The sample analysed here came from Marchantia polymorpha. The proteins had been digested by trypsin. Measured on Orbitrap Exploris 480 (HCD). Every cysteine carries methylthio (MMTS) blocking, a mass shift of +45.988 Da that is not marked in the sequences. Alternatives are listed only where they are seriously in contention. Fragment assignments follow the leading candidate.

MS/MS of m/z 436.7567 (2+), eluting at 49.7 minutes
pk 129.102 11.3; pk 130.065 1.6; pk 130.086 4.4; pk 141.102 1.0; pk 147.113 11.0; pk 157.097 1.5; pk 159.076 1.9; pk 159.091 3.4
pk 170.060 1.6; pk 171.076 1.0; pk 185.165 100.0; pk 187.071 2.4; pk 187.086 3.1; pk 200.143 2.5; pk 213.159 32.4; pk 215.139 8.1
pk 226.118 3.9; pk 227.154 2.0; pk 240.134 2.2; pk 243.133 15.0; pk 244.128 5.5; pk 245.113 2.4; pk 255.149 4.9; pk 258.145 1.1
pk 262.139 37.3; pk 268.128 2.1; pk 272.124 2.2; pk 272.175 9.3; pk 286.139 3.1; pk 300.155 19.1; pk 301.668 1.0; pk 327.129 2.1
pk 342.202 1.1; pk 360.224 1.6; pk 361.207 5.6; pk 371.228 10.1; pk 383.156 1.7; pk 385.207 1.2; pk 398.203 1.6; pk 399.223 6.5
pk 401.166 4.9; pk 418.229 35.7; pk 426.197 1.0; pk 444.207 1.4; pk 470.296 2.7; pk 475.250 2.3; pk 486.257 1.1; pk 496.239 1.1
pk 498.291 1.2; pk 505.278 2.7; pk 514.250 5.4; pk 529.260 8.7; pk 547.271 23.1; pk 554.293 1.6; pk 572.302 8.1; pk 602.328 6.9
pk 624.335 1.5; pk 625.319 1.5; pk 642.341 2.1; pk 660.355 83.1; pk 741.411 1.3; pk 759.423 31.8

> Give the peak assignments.
147.11 → y1
262.14 → y2
361.21 → y3
418.23 → y4
547.27 → y5
660.36 → y6
759.42 → y7
213.16 → b2
129.10 → y1-H2O
130.09 → y1-NH3
244.13 → y2-H2O
245.11 → y2-NH3
529.26 → y5-H2O
642.34 → y6-H2O
741.41 → y7-H2O
185.17 → a2
157.10 → internal GV
159.08 → internal EG-CO
187.07 → internal EG
215.14 → internal LE-CO
243.13 → internal LE
268.13 → internal EGV-H2O
272.12 → internal GVD
286.14 → internal EGV
300.16 → internal LEG
342.20 → internal VLE
399.22 → internal VLEG
401.17 → internal EGVD

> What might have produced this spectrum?
IVLEGVDK
Confidence: firm, 99%
Other contenders: none

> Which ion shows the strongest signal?
m/z 185.165 is identified as a2, representing the first 2 residues (IV), charge 1+, minus CO.

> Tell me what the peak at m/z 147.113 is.
Identity of m/z 147.113: y1 - the last residue (K), charge 1+.

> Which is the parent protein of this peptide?
Ribonuclease (AXG93_1027s1120, A0A176W327), residues 297 to 304.